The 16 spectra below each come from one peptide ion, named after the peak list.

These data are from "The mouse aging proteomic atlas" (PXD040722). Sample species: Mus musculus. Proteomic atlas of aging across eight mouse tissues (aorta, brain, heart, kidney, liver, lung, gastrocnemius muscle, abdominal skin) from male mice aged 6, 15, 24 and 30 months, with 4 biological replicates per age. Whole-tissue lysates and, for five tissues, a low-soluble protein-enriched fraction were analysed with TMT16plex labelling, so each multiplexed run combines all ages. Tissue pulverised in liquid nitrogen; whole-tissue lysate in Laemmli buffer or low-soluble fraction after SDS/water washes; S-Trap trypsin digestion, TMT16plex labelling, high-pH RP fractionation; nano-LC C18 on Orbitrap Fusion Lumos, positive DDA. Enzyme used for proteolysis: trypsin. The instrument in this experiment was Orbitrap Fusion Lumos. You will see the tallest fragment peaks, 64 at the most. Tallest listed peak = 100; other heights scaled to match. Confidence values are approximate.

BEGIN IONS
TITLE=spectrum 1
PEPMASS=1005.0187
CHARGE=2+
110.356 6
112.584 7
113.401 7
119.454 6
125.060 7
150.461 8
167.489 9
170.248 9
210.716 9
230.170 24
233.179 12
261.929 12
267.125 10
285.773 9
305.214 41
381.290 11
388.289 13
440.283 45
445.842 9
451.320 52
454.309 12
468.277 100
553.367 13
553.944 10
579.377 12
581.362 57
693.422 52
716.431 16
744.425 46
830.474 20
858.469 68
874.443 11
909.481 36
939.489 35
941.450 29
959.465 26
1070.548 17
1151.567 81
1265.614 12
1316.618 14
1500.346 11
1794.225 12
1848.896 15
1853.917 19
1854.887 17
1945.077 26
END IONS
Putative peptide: [+304.2071]-YLYNPDMDNQK[+304.2071] [firm]
Matched intensity: 63%
Bond coverage: 8 of 10
Order taken from the database: P5-D6, M7-D8
Peak annotations: {"468.277": "b1", "1151.567": "y7", "858.469": "b4", "581.362": "b2", "693.422": "y3", "451.320": "y1", "744.425": "b3", "440.283": "a1", "305.214": "tag ion", "939.489": "y5", "830.474": "a4", "1070.548": "b6", "716.431": "a3", "1316.618": "b8", "553.367": "a2", "1265.614": "y8", "579.377": "y2"}

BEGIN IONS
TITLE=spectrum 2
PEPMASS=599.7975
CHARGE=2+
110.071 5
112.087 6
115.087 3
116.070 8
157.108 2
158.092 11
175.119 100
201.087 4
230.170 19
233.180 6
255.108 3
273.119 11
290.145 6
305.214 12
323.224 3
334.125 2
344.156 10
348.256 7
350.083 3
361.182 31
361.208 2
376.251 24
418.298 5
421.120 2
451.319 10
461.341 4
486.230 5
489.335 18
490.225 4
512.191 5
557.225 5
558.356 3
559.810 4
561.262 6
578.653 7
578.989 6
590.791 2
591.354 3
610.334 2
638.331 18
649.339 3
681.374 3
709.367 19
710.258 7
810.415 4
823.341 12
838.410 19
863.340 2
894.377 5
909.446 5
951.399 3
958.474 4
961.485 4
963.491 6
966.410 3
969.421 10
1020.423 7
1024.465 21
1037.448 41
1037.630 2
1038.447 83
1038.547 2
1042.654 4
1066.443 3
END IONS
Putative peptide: [+304.2071]-ALC[+45.9877]AEADR [good]
Peak annotations: {"175.119": "y1", "361.182": "y3", "376.251": "b1", "1024.465": "b7", "838.410": "b5", "709.367": "b4", "638.331": "b3", "489.335": "b2", "305.214": "tag ion", "823.341": "y7", "158.092": "y1-NH3", "273.119": "y2-NH3", "344.156": "y3-NH3", "710.258": "y6", "348.256": "a1", "290.145": "y2", "561.262": "y5", "112.087": "imm. R-NH3", "909.446": "b6", "810.415": "a5", "490.225": "y4", "201.087": "internal AE", "461.341": "a2", "350.083": "internal C[+45.9877]AE", "681.374": "a4", "610.334": "a3", "590.791": "precursor-H2O++", "334.125": "internal LC[+45.9877]A", "157.108": "y1-H2O", "421.120": "internal C[+45.9877]AEA"}

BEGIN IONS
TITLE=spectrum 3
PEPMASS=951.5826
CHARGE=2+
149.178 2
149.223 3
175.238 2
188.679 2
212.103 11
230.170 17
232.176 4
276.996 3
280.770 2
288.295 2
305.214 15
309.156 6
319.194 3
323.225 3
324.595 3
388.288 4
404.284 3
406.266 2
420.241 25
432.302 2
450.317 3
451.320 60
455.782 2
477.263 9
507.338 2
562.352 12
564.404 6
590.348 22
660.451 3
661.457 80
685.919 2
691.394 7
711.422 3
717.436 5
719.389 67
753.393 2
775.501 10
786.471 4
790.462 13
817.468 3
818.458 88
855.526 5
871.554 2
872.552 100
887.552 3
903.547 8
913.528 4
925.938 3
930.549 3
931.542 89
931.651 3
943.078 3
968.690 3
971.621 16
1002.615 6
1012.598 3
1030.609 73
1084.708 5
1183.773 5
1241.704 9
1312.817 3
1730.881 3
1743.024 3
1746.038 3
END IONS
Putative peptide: [+304.2071]-DGLEVIVPNPIK[+304.2071] [firm]
Matched intensity: 87%
Bond coverage: 11 of 11
Order taken from the database: none
Peak annotations: {"872.552": "y5", "931.542": "b6", "818.458": "b5", "661.457": "y3", "1030.609": "b7", "719.389": "b4", "451.320": "y1", "420.241": "b1", "590.348": "b3", "971.621": "y6", "305.214": "tag ion", "790.462": "a5", "562.352": "a3", "212.103": "internal PN", "775.501": "y4", "477.263": "b2", "1241.704": "b9", "903.547": "a6", "691.394": "a4", "564.404": "y2", "309.156": "internal PNP", "1002.615": "a7", "1084.708": "y7", "855.526": "y5-NH3", "1183.773": "y8", "913.528": "b6-H2O", "1312.817": "y9", "1012.598": "b7-H2O"}

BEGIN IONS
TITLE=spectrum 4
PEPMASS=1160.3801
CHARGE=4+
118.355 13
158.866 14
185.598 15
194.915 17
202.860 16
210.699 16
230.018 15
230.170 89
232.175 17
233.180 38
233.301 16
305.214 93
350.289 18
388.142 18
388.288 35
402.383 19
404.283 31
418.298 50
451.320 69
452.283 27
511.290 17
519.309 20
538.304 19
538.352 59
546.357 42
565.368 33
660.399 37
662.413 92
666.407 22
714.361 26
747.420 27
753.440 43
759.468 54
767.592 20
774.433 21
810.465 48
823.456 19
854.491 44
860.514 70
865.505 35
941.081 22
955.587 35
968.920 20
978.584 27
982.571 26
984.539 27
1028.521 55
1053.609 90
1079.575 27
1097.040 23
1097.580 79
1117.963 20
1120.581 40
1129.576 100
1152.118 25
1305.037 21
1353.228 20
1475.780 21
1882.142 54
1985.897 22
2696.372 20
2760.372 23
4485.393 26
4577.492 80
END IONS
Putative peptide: [+304.2071]-LQNVTISQLFK[+304.2071]PEDK[+304.2071]PEQEEM[+15.9949]EIETSQSK[+304.2071] [good]
Matched intensity: 29%
Bond coverage: 11 of 28
Order taken from the database: I6-K11, P12-E24
Peak annotations: {"305.214": "tag ion", "860.514": "b5", "451.320": "y1", "538.352": "y2", "759.468": "b4", "418.298": "b1", "854.491": "y5", "753.440": "y4", "546.357": "b2", "660.399": "b3", "955.587": "b6-H2O", "941.081": "b11++", "666.407": "y3", "774.433": "internal K[+304.2071]PED"}

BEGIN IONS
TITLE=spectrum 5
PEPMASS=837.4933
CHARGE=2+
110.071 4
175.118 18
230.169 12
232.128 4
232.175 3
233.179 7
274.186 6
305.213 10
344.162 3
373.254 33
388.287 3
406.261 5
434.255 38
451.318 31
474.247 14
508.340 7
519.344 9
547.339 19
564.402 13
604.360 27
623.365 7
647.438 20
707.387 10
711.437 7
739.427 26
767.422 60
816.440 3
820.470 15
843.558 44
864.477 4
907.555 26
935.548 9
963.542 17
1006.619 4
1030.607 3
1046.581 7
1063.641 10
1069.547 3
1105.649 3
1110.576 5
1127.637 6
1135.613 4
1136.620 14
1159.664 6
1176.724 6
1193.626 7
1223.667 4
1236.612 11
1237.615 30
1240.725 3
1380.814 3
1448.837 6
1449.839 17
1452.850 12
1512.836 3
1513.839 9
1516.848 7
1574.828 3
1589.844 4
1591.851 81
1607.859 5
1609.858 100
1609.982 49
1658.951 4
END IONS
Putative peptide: [+304.2071]-EIGYPVM[+15.9949]IK[+304.2071] [firm]
Matched intensity: 44%
Bond coverage: 8 of 8
Order taken from the database: none
Peak annotations: {"767.422": "b4", "843.558": "y5-CH4SO", "434.255": "b1", "451.318": "y1", "604.360": "b3", "739.427": "a4", "907.555": "y5", "647.438": "y3-CH4SO", "547.339": "b2", "963.542": "b6", "564.402": "y2", "305.213": "tag ion", "1063.641": "y7-CH4SO", "935.548": "a6", "519.344": "a2", "1046.581": "b7-CH4SO", "711.437": "y3", "1127.637": "y7", "1176.724": "y8-CH4SO", "1159.664": "b8-CH4SO", "406.261": "a1", "1110.576": "b7", "864.477": "b5", "1006.619": "y6-CH4SO", "1223.667": "b8", "1240.725": "y8", "344.162": "internal PVM[+15.9949]"}

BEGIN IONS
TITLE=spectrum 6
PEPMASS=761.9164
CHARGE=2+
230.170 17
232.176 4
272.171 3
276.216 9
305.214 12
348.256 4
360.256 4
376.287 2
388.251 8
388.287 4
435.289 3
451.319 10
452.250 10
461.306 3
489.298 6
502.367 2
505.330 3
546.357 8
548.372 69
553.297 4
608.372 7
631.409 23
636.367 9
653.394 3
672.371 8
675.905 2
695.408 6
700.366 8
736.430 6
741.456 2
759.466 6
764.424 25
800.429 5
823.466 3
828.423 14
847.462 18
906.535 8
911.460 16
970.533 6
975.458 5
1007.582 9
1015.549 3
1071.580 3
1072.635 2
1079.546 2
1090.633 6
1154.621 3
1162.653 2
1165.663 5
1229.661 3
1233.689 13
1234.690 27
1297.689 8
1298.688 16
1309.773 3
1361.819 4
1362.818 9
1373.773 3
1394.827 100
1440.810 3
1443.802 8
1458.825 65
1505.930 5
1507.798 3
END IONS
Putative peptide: [+304.2071]-M[+15.9949]TFQM[+15.9949]PK[+304.2071] [firm]
Matched intensity: 40%
Bond coverage: 6 of 6
Order taken from the database: none
Peak annotations: {"548.372": "y2", "764.424": "b4-CH4SO", "631.409": "y3-CH4SO", "911.460": "b5-CH4SO", "828.423": "b4", "305.214": "tag ion", "451.319": "y1", "452.250": "b1", "636.367": "b3-CH4SO", "1007.582": "y6-CH4SO", "906.535": "y5-CH4SO", "672.371": "a3", "700.366": "b3", "970.533": "y5", "489.298": "b2-CH4SO", "695.408": "y3", "759.466": "y4-CH4SO", "975.458": "b5", "800.429": "a4", "553.297": "b2", "1071.580": "y6", "823.466": "y4"}

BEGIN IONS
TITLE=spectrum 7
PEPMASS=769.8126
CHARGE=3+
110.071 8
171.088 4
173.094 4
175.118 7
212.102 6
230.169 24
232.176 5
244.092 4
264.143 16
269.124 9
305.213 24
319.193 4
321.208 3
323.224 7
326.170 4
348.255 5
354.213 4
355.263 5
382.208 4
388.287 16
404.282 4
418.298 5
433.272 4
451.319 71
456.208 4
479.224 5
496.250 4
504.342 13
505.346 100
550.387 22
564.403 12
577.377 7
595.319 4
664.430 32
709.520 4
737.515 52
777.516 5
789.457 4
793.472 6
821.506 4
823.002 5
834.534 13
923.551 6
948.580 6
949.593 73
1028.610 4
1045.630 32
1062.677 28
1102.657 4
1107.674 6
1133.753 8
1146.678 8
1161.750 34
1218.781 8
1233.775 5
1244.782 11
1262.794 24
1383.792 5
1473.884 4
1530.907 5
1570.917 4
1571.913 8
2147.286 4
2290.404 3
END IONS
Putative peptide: [+304.2071]-K[+304.2071]PDIVTPNGLNVK[+304.2071] [firm]
Matched intensity: 59%
Bond coverage: 11 of 12
Order taken from the database: P2-D3
Peak annotations: {"949.593": "b3", "451.319": "y1", "737.515": "b1", "1161.750": "b5", "1045.630": "y7", "664.430": "y3", "1062.677": "b4", "1262.794": "b6", "305.213": "tag ion", "550.387": "y2", "834.534": "y5", "1244.782": "b6-H2O", "269.124": "internal PNG", "1146.678": "y8", "1133.753": "a5", "212.102": "internal PN", "948.580": "y6", "777.516": "y4", "1530.907": "b9", "326.170": "internal PDI", "595.319": "internal PNGLNV", "496.250": "internal PNGLN", "1473.884": "b8", "1570.917": "y12", "709.520": "a1", "382.208": "internal PNGL", "1028.610": "y7-NH3"}

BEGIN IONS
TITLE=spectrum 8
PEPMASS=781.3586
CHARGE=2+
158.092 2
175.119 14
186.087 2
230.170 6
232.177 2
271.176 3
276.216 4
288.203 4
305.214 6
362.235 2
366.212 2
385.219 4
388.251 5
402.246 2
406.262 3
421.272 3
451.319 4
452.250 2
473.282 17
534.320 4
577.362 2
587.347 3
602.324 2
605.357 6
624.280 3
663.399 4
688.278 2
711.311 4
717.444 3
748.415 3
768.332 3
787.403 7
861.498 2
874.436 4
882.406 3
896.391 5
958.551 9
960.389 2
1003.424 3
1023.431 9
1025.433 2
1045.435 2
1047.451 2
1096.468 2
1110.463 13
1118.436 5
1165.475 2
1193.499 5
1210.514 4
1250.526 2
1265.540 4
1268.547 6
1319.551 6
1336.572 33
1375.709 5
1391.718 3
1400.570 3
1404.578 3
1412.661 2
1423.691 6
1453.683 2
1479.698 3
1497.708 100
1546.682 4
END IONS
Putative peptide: [+304.2071]-M[+15.9949]SC[+45.9877]SGQEANLR [good]
Peak annotations: {"473.282": "y4", "175.119": "y1", "1110.463": "y10", "1023.431": "y9", "787.403": "y7", "305.214": "tag ion", "896.391": "b6-CH4SO", "385.219": "y3-NH3", "874.436": "y8", "711.311": "b4-CH4SO", "1210.514": "b9-CH4SO", "288.203": "y2", "271.176": "y2-NH3", "768.332": "b5-CH4SO", "624.280": "b3-CH4SO", "158.092": "y1-NH3", "1096.468": "b8-CH4SO", "452.250": "b1", "688.278": "b3", "1025.433": "b7-CH4SO", "960.389": "b6", "602.324": "y5", "402.246": "y3"}

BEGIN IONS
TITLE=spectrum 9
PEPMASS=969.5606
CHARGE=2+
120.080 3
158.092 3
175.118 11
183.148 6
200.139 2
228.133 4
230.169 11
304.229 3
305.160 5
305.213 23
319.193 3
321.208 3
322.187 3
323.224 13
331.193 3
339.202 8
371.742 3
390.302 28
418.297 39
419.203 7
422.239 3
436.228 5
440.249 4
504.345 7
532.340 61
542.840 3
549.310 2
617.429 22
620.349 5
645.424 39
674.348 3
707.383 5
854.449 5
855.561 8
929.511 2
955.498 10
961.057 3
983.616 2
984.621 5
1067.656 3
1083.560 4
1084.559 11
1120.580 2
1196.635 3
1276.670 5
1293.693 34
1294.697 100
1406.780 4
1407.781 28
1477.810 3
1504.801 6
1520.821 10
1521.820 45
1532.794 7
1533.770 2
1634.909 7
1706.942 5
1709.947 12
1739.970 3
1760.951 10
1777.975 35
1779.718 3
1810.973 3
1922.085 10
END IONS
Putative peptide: [+304.2071]-INLPIQTFSALNFR [firm]
Matched intensity: 51%
Bond coverage: 13 of 13
Order taken from the database: none
Peak annotations: {"532.340": "b2", "418.297": "b1", "645.424": "b3", "1293.693": "y11", "390.302": "a1", "305.213": "tag ion", "617.429": "a3", "175.118": "y1", "1520.821": "y13", "955.498": "y8", "339.202": "internal PIQ", "855.561": "b5", "504.345": "a2", "419.203": "y3-NH3", "854.449": "y7", "707.383": "y6", "620.349": "y5", "436.228": "y3", "1276.670": "y11-NH3", "305.160": "y2-NH3", "1083.560": "y9", "1406.780": "y12", "440.249": "internal PIQT", "228.133": "internal NL", "120.080": "imm. F", "1196.635": "y10", "158.092": "y1-NH3", "322.187": "y2", "674.348": "internal PIQTFS", "549.310": "y4", "200.139": "internal NL-CO", "983.616": "b6"}

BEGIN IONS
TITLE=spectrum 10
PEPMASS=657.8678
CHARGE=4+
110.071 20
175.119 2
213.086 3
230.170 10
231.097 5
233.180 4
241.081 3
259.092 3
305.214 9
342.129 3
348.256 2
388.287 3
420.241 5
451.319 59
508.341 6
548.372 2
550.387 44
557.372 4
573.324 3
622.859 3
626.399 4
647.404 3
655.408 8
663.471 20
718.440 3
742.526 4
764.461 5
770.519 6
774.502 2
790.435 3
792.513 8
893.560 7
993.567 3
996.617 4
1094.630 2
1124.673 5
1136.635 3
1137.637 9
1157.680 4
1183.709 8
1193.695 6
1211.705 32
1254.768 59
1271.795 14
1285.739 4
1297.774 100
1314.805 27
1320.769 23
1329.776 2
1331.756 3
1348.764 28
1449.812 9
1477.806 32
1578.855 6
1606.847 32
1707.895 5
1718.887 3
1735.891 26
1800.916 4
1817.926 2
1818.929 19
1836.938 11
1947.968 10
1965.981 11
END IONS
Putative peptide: [+304.2071]-RLPVPEAGSHEEETELVK[+304.2071] [firm]
Matched intensity: 60%
Bond coverage: 12 of 17
Order taken from the database: R1-V4, P5-E6, A7-G8
Peak annotations: {"451.319": "y1", "550.387": "y2", "1211.705": "b9", "1477.806": "b11", "1606.847": "b12", "1348.764": "b10", "1735.891": "b13", "1320.769": "a10", "110.071": "imm. H", "663.471": "y3", "1818.929": "b14-H2O", "1965.981": "b15", "1836.938": "b14", "1947.968": "b15-H2O", "305.214": "tag ion", "1449.812": "a11", "1183.709": "a9", "792.513": "y4", "893.560": "y5", "1578.855": "a12", "1193.695": "b9-H2O", "770.519": "b4", "231.097": "internal ET", "1124.673": "b8", "1707.895": "a13", "557.372": "b2-NH3", "742.526": "a4", "996.617": "b6", "241.081": "internal EE-H2O", "213.086": "internal ET-H2O", "259.092": "internal EE", "774.502": "y4-H2O"}

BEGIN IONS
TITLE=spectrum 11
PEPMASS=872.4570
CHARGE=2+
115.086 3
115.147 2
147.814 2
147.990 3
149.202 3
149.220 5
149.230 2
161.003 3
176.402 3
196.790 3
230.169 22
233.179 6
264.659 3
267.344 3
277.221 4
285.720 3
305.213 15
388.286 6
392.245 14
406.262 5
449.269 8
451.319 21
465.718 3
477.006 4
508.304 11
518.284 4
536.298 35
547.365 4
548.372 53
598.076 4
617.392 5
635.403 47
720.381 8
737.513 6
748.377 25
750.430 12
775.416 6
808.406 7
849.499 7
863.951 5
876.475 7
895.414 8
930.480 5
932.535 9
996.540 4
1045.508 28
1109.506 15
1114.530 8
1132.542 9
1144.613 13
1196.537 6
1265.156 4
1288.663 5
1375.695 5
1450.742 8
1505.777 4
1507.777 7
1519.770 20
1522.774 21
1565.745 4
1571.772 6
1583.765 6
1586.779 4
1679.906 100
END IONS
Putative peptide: [+304.2071]-SGSPDM[+15.9949]VDSPK[+304.2071] [firm]
Matched intensity: 53%
Bond coverage: 9 of 10
Order taken from the database: P4-D5
Peak annotations: {"548.372": "y2", "635.403": "y3", "536.298": "b3", "1045.508": "b8-CH4SO", "748.377": "b5", "451.319": "y1", "305.213": "tag ion", "1109.506": "b8", "392.245": "b1", "1144.613": "y8-CH4SO", "750.430": "y4", "508.304": "a3", "1132.542": "b9-CH4SO", "932.535": "y6-CH4SO", "449.269": "b2", "720.381": "a5", "895.414": "b6", "849.499": "y5", "1196.537": "b9", "617.392": "y3-H2O", "1288.663": "y10-CH4SO", "930.480": "b7-CH4SO", "996.540": "y6", "518.284": "b3-H2O"}

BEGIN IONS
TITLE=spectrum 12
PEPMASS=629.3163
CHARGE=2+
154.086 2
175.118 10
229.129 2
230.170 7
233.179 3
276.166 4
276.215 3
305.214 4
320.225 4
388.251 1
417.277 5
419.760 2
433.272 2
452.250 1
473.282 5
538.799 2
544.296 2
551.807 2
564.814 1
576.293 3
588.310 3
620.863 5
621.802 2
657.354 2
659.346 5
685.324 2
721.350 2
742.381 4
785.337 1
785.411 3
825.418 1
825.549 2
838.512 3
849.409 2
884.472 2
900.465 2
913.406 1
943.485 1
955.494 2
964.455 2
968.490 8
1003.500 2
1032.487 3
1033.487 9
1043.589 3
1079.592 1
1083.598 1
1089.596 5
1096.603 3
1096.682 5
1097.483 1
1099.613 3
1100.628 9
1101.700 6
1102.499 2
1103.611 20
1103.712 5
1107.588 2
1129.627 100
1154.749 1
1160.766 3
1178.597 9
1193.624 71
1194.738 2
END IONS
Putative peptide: [+304.2071]-M[+15.9949]M[+15.9949]GEQVAR [good]
Matched intensity: 10%
Bond coverage: 5 of 7
Order taken from the database: G3-E4, V6-A7
Peak annotations: {"175.118": "y1", "473.282": "y4", "659.346": "y6", "305.214": "tag ion", "742.381": "y7-CH4SO", "849.409": "b5-CH4SO", "721.350": "b4-CH4SO", "229.129": "y2-NH3", "913.406": "b5", "452.250": "b1"}

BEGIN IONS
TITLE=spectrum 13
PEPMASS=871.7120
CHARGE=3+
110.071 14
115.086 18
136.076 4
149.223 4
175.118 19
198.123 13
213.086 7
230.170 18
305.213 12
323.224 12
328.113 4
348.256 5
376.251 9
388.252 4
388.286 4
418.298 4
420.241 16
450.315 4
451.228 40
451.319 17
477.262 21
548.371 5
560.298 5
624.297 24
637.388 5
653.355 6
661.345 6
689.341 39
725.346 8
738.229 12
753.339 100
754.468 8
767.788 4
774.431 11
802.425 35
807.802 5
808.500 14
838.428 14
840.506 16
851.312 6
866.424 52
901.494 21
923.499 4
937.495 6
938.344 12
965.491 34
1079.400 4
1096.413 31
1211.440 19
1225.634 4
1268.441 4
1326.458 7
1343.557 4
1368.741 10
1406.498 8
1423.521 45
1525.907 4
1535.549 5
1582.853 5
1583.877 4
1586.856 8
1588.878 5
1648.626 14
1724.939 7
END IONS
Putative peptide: [+304.2071]-DGM[+15.9949]ELVPQPDDGTSIC[+45.9877]QC[+45.9877]HR [good]
Peak annotations: {"753.339": "b4", "866.424": "b5", "1423.521": "y12", "689.341": "b4-CH4SO", "802.425": "b5-CH4SO", "965.491": "b6", "1096.413": "y9", "624.297": "b3", "901.494": "b6-CH4SO", "477.262": "b2", "1211.440": "y10", "175.118": "y1", "420.241": "b1", "1648.626": "y14", "838.428": "a5", "110.071": "imm. H", "305.213": "tag ion", "938.344": "y7", "738.229": "y5", "1406.498": "y12-NH3", "725.346": "a4", "213.086": "internal PD", "1326.458": "y11", "937.495": "a6", "851.312": "y6", "560.298": "b3-CH4SO", "328.113": "internal PDD"}

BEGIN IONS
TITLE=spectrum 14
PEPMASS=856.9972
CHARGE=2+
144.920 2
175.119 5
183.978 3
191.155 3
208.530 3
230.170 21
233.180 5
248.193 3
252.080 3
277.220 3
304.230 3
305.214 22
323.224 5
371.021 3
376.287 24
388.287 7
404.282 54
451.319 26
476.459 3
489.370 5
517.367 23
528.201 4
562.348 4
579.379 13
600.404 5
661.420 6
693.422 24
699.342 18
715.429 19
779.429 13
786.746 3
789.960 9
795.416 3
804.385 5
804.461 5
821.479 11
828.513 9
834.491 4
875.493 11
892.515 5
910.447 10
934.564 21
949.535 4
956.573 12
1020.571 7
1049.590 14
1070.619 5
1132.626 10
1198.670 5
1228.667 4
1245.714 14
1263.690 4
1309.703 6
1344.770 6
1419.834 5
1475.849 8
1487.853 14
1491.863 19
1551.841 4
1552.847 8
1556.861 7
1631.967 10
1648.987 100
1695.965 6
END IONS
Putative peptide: [+304.2071]-VLM[+15.9949]DLQNQK[+304.2071] [firm]
Matched intensity: 50%
Bond coverage: 8 of 8
Order taken from the database: none
Peak annotations: {"404.282": "b1", "451.319": "y1", "376.287": "a1", "693.422": "y3", "517.367": "b2", "305.214": "tag ion", "934.564": "y5", "715.429": "b4-CH4SO", "1245.714": "y8-CH4SO", "1049.590": "y6", "779.429": "b4", "579.379": "y2", "956.573": "b6-CH4SO", "821.479": "y4", "1132.626": "y7-CH4SO", "828.513": "b5-CH4SO", "1020.571": "b6", "1309.703": "y8", "1070.619": "b7-CH4SO", "489.370": "a2", "600.404": "b3-CH4SO", "1198.670": "b8-CH4SO", "892.515": "b5", "562.348": "y2-NH3"}

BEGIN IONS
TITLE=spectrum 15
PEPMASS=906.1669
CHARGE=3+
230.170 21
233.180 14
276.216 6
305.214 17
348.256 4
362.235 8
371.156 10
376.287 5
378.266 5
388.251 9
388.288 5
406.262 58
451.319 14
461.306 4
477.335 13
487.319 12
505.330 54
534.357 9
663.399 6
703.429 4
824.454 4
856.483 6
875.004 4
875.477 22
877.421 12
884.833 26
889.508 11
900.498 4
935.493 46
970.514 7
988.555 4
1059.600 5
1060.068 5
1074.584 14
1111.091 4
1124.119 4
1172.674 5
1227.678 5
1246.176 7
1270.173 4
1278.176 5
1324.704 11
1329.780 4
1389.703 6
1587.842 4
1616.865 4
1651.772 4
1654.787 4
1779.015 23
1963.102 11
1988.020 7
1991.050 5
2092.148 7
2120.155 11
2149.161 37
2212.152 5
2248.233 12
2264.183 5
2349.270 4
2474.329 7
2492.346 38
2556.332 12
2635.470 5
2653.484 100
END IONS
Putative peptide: [+304.2071]-TVPTGDLALRPGTVSGYEM[+15.9949]K[+304.2071] [good]
Matched intensity: 36%
Bond coverage: 9 of 19
Order taken from the database: P3-T4, G5-D6, R10-E18
Peak annotations: {"406.262": "b1", "505.330": "b2", "884.833": "precursor-CH4SO+++", "875.477": "b6", "305.214": "tag ion", "451.319": "y1", "477.335": "a2", "487.319": "b2-H2O", "1324.704": "y10-CH4SO", "371.156": "internal PTGD", "534.357": "y2-CH4SO", "970.514": "y15-NH3++", "663.399": "y3-CH4SO", "1059.600": "b8", "378.266": "a1", "1172.674": "b9", "1060.068": "b18++", "2212.152": "y18", "988.555": "b7", "703.429": "b4"}

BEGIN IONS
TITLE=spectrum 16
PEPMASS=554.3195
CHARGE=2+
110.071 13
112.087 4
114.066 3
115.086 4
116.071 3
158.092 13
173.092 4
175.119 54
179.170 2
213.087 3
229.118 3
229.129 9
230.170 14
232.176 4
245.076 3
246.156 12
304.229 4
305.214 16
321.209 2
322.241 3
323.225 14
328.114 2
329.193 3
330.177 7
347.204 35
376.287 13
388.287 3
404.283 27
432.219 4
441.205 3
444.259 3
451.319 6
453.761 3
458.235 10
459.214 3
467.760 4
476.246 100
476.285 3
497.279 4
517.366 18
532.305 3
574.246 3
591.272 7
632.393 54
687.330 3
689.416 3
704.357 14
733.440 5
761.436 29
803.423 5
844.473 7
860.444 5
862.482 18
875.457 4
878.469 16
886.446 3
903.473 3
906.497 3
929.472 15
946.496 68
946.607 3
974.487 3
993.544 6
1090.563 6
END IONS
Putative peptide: [+304.2071]-VLDETAR [firm]
Matched intensity: 65%
Bond coverage: 6 of 6
Order taken from the database: none
Peak annotations: {"476.246": "y4", "632.393": "b3", "175.119": "y1", "347.204": "y3", "761.436": "b4", "404.283": "b1", "517.366": "b2", "862.482": "b5", "305.214": "tag ion", "704.357": "y6", "376.287": "a1", "158.092": "y1-NH3", "246.156": "y2", "458.235": "y4-H2O", "229.129": "y2-NH3", "844.473": "b5-H2O", "330.177": "y3-NH3", "591.272": "y5", "733.440": "a4", "173.092": "internal TA", "112.087": "imm. R-NH3", "574.246": "y5-NH3", "245.076": "internal DE", "229.118": "internal LD", "687.330": "y6-NH3", "329.193": "y3-H2O"}